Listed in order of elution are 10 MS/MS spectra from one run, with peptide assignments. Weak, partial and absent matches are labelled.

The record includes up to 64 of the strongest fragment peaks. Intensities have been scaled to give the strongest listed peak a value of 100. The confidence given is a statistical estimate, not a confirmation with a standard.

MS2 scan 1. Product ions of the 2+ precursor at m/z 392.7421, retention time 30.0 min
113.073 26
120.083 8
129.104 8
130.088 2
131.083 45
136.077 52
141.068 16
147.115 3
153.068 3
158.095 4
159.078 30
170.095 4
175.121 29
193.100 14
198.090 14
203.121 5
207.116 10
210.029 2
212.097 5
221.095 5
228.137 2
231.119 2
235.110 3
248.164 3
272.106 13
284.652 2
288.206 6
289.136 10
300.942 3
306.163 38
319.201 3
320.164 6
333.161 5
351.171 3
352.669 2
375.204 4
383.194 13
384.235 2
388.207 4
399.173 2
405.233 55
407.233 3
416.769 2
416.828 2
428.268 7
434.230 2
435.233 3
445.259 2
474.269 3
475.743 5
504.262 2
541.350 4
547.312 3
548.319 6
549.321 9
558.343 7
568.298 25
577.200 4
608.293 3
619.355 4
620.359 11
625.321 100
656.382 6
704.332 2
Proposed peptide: KDLVT[-18.0106]AR
Confidence: 40%
Assigned peaks: [(175.121, "y1"), (428.268, "y4"), (541.350, "y5"), (656.382, "y6"), (158.095, "y1-NH3")]

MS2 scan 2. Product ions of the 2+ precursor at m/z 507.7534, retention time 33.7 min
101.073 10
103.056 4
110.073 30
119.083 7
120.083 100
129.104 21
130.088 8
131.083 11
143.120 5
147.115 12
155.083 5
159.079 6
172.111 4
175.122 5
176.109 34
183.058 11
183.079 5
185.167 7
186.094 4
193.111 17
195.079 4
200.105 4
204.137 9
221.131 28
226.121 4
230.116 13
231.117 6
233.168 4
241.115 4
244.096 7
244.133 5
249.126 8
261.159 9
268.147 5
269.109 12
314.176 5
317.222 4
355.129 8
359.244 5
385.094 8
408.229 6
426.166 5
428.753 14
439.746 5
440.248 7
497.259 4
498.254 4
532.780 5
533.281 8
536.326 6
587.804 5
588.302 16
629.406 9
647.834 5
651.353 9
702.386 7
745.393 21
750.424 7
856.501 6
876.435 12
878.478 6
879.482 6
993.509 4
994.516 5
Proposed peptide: HMGVDDALR as its M+1 isotope
Confidence: 55%
Assigned peaks: [(175.122, "y1"), (359.244, "y3"), (745.393, "y7"), (876.435, "y8"), (269.109, "b2"), (241.115, "a2"), (110.073, "imm. H")]

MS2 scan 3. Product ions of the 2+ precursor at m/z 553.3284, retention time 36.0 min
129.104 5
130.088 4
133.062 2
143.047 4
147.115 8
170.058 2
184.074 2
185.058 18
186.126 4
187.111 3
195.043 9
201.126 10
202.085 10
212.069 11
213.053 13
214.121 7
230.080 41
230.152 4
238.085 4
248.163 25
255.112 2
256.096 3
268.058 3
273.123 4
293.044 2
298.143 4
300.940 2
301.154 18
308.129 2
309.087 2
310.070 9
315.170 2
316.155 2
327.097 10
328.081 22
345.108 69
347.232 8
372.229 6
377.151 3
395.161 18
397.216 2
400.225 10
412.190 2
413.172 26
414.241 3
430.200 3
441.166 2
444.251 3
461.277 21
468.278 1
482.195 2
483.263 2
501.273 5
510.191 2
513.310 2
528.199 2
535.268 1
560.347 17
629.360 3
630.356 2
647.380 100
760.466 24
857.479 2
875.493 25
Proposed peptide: SIDIQAKTTK as its M+1 isotope
Confidence: 25%
Assigned peaks: [(147.115, "y1"), (248.163, "y2"), (201.126, "b2"), (316.155, "b3"), (857.479, "b8"), (129.104, "y1-H2O"), (130.088, "y1-NH3"), (230.152, "y2-H2O"), (444.251, "y8-NH3(2+)"), (298.143, "b3-H2O")]

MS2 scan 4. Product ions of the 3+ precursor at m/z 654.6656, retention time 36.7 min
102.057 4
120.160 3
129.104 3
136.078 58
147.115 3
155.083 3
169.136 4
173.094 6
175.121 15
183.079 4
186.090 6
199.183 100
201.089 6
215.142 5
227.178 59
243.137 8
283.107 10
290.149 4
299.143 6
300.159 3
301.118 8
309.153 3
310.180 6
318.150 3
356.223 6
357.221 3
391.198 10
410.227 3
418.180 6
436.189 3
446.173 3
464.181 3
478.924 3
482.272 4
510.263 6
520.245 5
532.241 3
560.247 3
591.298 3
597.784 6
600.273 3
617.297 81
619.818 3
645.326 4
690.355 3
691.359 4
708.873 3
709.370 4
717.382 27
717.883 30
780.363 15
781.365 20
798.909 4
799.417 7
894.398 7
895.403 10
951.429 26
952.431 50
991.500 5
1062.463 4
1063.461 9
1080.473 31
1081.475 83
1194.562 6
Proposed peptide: EAYYPVNNDKNTQIYK as its M+2 isotope
Confidence: 60%
Assigned peaks: [(147.115, "y1"), (310.180, "y2"), (717.382, "y12(2+)"), (798.909, "y13(2+)"), (201.089, "b2"), (951.429, "b8"), (1194.562, "b10"), (597.784, "b10(2+)"), (129.104, "y1-H2O"), (708.873, "y12-NH3(2+)"), (183.079, "b2-H2O"), (102.057, "a1"), (173.094, "a2"), (136.078, "imm. Y"), (709.370, "y12-NH3(2+)+i"), (717.883, "y12(2+)+i"), (799.417, "y13(2+)+i"), (952.431, "b8+i")]

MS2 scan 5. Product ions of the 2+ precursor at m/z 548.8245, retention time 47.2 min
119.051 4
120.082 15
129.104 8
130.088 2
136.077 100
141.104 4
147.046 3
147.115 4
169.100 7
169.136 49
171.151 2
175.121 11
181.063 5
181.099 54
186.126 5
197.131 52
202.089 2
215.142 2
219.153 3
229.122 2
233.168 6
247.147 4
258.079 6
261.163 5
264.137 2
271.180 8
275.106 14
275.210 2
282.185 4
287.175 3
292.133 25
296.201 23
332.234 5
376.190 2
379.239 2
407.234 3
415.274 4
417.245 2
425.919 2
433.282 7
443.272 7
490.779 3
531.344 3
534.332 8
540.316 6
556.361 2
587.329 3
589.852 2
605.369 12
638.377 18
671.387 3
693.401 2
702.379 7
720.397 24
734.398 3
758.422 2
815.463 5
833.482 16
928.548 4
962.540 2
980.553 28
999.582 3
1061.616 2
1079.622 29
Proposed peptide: PALLYNIHR
Confidence: 55%
Assigned peaks: [(175.121, "y1"), (702.379, "y5"), (815.463, "y6"), (928.548, "y7"), (999.582, "y8"), (169.100, "b2"), (282.185, "b3"), (141.104, "a2"), (540.316, "prec-NH3(2+)"), (136.077, "imm. Y")]

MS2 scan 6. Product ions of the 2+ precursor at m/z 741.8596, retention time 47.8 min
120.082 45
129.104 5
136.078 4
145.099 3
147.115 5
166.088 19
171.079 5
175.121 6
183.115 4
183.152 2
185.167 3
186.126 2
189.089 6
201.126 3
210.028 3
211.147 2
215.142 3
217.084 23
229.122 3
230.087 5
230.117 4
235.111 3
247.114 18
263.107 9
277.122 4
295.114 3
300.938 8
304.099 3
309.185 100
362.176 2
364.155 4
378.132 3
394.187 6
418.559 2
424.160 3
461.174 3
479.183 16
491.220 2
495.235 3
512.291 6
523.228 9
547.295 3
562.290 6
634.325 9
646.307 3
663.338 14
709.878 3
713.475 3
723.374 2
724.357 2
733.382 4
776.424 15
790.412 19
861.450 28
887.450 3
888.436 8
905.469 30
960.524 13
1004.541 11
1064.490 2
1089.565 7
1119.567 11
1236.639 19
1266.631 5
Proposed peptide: TDFDVELTS[+27.9949]AGTAK
Confidence: 60%
Could also be: TDFDVELTSAGT[+27.9949]AK, probability 25%
Same sequence; the site is what is uncertain.
Assigned peaks for the first candidate: [(147.115, "y1"), (562.290, "y6"), (663.338, "y7"), (776.424, "y8"), (905.469, "y9"), (1004.541, "y10"), (1119.567, "y11"), (1266.631, "y12"), (217.084, "b2"), (364.155, "b3"), (479.183, "b4"), (129.104, "y1-H2O"), (201.126, "y2-NH3"), (646.307, "y7-NH3"), (887.450, "y9-H2O"), (888.436, "y9-NH3"), (461.174, "b4-H2O"), (189.089, "a2"), (230.117, "internal-AGT"), (362.176, "internal-FDV"), (378.132, "internal-DFD"), (491.220, "internal-FDVE"), (120.082, "imm. F")]

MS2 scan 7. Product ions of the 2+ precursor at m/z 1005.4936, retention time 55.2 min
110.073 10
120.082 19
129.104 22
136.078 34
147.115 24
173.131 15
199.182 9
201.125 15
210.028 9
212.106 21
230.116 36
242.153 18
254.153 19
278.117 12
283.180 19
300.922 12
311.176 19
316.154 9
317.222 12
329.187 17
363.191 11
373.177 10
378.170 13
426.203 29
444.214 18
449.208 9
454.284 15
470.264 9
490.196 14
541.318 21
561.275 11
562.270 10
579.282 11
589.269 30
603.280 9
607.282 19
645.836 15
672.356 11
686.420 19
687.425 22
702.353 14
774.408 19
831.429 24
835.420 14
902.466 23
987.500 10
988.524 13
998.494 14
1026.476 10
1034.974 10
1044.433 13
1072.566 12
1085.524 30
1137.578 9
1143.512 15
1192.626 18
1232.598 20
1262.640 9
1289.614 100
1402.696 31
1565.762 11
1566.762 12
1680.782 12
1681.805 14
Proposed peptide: AGTVDYIGFSYYMSHAVK as its M+1 isotope
Confidence: 99%
PTMs: none | Order taken from the database: A1-T3, A16-V17
Assigned peaks: [(147.115, "y1"), (317.222, "y3"), (454.284, "y4"), (541.318, "y5"), (672.356, "y6"), (835.420, "y7"), (998.494, "y8"), (1085.524, "y9"), (1232.598, "y10"), (1289.614, "y11"), (1402.696, "y12"), (1565.762, "y13"), (1680.782, "y14"), (230.116, "b3"), (329.187, "b4"), (444.214, "b5"), (607.282, "b6"), (129.104, "y1-H2O"), (212.106, "b3-H2O"), (311.176, "b4-H2O"), (426.203, "b5-H2O"), (589.269, "b6-H2O"), (702.353, "b7-H2O"), (579.282, "a6"), (173.131, "internal-TV-CO"), (201.125, "internal-TV"), (316.154, "internal-TVD"), (373.177, "internal-GTVD"), (378.170, "internal-VDY"), (449.208, "internal-DYIG"), (110.073, "imm. H"), (120.082, "imm. F"), (136.078, "imm. Y"), (1566.762, "y13+i")]

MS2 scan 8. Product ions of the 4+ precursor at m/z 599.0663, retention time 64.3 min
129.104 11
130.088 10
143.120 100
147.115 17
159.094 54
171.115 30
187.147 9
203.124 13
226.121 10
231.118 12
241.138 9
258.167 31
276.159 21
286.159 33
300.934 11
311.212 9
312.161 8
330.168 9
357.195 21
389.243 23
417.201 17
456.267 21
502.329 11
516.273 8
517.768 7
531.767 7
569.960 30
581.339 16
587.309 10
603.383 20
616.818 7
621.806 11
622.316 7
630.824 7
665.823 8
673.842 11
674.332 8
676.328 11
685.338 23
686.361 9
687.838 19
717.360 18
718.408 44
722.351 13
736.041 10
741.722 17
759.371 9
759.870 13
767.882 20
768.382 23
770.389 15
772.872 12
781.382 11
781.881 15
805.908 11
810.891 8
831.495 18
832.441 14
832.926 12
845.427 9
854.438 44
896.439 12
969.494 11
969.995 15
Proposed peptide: unidentified

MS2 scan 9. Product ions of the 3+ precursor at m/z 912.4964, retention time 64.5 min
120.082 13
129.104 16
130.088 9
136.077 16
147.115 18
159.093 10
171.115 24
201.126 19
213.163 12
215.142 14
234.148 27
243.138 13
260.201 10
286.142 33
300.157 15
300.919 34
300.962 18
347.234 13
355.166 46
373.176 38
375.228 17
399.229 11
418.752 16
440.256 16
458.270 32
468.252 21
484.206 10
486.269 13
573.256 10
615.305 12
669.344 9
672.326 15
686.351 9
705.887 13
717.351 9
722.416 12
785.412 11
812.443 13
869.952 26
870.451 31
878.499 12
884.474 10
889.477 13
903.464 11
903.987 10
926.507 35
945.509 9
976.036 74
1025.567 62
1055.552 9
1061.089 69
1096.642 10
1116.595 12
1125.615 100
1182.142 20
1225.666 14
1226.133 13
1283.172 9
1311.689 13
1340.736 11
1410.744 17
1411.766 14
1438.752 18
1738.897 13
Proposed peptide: IGDSIEAVVISNVTSDKEGVAYLLS[+27.9949]K
Confidence: 25%
Could also be: IGDSIEAVVIS[+27.9949]NVTSDKEGVAYLLSK, probability 10%
Same sequence; the site is what is uncertain.
Assigned peaks for the first candidate: [(147.115, "y1"), (375.228, "y3"), (722.416, "y6"), (878.499, "y8"), (1438.752, "y13"), (1738.897, "y16"), (869.952, "y16(2+)"), (926.507, "y17(2+)"), (976.036, "y18(2+)"), (1025.567, "y19(2+)"), (1061.089, "y20(2+)"), (1125.615, "y21(2+)"), (1182.142, "y22(2+)"), (1225.666, "y23(2+)"), (1283.172, "y24(2+)"), (1311.689, "y25(2+)"), (171.115, "b2"), (286.142, "b3"), (373.176, "b4"), (486.269, "b5"), (615.305, "b6"), (686.351, "b7"), (785.412, "b8"), (884.474, "b9"), (129.104, "y1-H2O"), (130.088, "y1-NH3"), (1116.595, "y21-H2O(2+)"), (355.166, "b4-H2O"), (468.252, "b5-H2O"), (201.126, "internal-SI"), (213.163, "internal-VI"), (215.142, "internal-IE-CO"), (243.138, "internal-IE"), (300.157, "internal-EAV"), (399.229, "internal-EAVV"), (136.077, "imm. Y"), (870.451, "y16(2+)+i")]

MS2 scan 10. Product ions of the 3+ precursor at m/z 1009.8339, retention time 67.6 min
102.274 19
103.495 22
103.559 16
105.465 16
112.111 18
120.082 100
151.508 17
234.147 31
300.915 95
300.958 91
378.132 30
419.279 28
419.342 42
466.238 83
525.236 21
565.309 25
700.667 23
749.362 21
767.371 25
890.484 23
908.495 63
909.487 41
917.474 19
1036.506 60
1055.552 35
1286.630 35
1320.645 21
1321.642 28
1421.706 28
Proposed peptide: HLQDLSTIFDDFTATGNIENDLVTMSK as its M+2 isotope
Confidence: 90%
PTMs: none | Order taken from the database: H1-I8, D10-T13, G16-I18, E19-L22, T24-M25, S26-K27
Assigned peaks: [(234.147, "y2"), (466.238, "y4"), (565.309, "y5"), (1036.506, "y9"), (1320.645, "y12"), (1421.706, "y13"), (908.495, "b8"), (1055.552, "b9"), (767.371, "b13(2+)"), (890.484, "b8-H2O"), (378.132, "internal-FDD"), (120.082, "imm. F"), (1321.642, "y12+i")]

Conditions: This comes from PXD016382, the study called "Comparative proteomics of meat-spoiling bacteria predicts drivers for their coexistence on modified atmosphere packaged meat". Conditions of this sample: material: bacterial cells; medium: meat simulation medium; time: exponential growth phase. The enzyme used for digestion was trypsin. The spectra come from Q Exactive HF-X, and fragmentation was by HCD.